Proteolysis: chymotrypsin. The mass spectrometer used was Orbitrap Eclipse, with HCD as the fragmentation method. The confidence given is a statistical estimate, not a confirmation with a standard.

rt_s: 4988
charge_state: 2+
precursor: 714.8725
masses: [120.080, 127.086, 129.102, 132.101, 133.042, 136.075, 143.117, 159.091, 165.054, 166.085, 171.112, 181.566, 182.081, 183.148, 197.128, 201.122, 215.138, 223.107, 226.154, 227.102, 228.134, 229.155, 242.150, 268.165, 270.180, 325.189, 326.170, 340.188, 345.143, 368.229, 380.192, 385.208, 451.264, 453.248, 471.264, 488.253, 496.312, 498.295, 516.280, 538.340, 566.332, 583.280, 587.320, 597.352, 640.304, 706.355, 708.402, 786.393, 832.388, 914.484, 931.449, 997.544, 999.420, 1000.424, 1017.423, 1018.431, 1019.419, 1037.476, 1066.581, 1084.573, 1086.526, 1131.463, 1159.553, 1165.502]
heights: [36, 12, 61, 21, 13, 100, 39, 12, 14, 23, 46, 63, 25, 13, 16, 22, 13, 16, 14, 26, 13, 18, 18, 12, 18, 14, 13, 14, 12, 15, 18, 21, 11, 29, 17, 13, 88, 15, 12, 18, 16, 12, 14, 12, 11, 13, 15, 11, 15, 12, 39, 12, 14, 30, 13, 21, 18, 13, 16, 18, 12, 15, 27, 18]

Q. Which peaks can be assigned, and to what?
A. 182.081 [y1+ +Y] | 345.143 [y2+ +Y] | 832.388 [y7+] | 931.449 [y8+ +V] | 1159.553 [y10+ +DI] | 171.112 [b2+ +GL] | 270.180 [b3+ +V] | 385.208 [b4+ +D] | 498.295 [b5+ +I] | 597.352 [b6+ +V] | 1066.581 [b11-H2O+] | 143.117 [a2+] | 706.355 [precursor-NH3++] | 136.075 [Imm-Y]

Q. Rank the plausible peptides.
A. GLVDIVKGTNSYY
Chance of being right: 99%
Could also be: none found

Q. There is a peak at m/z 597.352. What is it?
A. The ion at m/z 597.352 is b6+, corresponding to the first 6 residues (GLVDIV), charge 1+.

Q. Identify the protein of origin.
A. Poly [ADP-ribose] polymerase 1 (PARP1, P09874), residues 558 to 570.